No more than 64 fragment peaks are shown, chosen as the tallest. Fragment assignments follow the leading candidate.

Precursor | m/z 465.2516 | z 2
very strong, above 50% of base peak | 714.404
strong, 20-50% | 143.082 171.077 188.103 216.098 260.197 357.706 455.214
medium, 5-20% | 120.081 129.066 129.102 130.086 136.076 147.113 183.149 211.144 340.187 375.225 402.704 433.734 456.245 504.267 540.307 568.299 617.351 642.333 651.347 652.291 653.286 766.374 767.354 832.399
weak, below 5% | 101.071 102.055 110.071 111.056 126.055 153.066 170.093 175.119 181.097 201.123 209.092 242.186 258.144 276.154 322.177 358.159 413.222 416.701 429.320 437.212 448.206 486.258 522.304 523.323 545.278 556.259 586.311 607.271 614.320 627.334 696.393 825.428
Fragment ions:
- 147.11: y1
- 260.20: y2
- 375.23: y3
- 504.27: y4
- 617.35: y5
- 714.40: y6
- 357.71: y6++
- 216.10: b2
- 129.10: y1-H2O
- 130.09: y1-NH3
- 242.19: y2-H2O
- 486.26: y4-H2O
- 696.39: y6-H2O
- 652.29: b6-H2O
- 188.10: a2
- 456.25: prec-H2O++
- 183.15: int(PI-CO)
- 211.14: int(PI)
- 322.18: int(PIE-H2O)
- 340.19: int(PIE)
- 358.16: int(IED)
- 455.21: int(PIED)
- 568.30: int(PIEDL)
- 102.06: imm E
Hits:
#1 NTPIEDLK, probability 99%
Modified residues: none
Elemental formula: C40H68N10O15
Theoretical neutral mass: 928.4866 Da
Explained intensity: 67%
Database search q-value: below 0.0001
Protein's organism: Cellulophaga lytica
Neutral mass: 928.489 Da

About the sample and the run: Organisms in this study: Cellulophaga lytica and Pseudosulfitobacter pseudonitzschiae. Proteins were digested with trypsin. How were the spectra acquired? On Orbitrap Exploris 480, using HCD.